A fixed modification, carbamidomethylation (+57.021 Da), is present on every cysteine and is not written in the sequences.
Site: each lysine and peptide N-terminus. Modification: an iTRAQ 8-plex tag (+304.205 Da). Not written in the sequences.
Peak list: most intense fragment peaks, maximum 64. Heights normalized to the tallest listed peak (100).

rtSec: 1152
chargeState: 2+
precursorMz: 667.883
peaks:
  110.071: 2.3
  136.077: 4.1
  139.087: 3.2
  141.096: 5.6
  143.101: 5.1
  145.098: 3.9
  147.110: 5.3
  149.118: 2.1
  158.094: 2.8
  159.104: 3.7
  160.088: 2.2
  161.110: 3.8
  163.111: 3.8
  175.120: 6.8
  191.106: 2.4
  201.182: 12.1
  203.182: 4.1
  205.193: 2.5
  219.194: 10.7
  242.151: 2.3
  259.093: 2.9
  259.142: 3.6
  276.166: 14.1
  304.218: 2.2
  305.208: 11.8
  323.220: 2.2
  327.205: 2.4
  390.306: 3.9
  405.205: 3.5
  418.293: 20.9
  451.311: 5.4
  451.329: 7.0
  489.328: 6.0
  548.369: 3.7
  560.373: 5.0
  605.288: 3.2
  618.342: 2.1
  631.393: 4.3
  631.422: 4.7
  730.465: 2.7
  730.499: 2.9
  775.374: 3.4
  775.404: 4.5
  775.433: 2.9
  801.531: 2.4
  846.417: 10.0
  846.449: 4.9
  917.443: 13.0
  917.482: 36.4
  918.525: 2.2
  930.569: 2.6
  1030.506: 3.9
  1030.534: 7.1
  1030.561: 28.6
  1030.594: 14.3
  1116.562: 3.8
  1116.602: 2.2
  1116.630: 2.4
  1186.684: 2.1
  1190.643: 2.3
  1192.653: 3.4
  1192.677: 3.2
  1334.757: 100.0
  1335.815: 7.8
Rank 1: IAAAVAEETR
P(correct): 0.99
Lower-ranked matches: none close
Chemical formula: C50[13C]7H99N16[15N]O19 | Calculated mass: 1333.7508 Da | Observed mass: 1333.751 Da | Residues the ladder does not order: A4-V5, A6-E7
Marked peaks:
p: 1334.757
y9: 917.482
b1: 418.293
y2: 276.166
y8: 846.417
y1: 175.120
b2: 489.328
b3: 560.373
y7: 775.404
a1: 390.306
y2-17: 259.142
y3: 405.205
y5: 605.288
y1-17: 158.094
b5: 730.465
b7: 930.569
int. AAV: 242.151

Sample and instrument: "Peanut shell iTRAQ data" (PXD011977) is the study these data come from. Sample from Arachis hypogaea. Conditions of this sample: run type: fraction series; material: shell; extract: high-pH reversed-phase peptide fraction; itraq channels: mixed treatment conditions. Proteins were subjected to digestion with trypsin. Mass spectrometer used: TripleTOF 5600.